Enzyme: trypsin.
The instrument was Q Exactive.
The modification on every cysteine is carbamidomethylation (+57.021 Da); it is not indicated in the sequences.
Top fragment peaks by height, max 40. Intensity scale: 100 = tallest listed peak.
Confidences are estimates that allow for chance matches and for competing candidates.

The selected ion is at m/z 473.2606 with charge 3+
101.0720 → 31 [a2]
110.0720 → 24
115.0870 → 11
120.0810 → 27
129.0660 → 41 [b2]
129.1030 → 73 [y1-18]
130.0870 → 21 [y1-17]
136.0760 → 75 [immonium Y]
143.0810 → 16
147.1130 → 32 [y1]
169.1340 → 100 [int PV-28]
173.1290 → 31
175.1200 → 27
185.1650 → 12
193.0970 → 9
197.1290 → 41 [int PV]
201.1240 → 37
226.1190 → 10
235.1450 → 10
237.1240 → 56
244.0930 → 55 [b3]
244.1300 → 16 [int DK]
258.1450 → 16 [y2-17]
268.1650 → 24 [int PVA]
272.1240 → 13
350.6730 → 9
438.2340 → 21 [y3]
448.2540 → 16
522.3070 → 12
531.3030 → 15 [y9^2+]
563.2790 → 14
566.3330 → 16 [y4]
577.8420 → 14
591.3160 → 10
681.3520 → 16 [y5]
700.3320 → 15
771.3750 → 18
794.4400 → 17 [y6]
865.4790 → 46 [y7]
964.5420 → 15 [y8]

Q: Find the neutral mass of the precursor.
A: A neutral mass of 1416.760 Da follows from (m/z − 1.00728) × 3.

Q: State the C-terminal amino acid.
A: K, lysine.

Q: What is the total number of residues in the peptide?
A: 13 residues in total.

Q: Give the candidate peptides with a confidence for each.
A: AGDLPVALDKYQK
Match confidence: 99%
Could also be: none close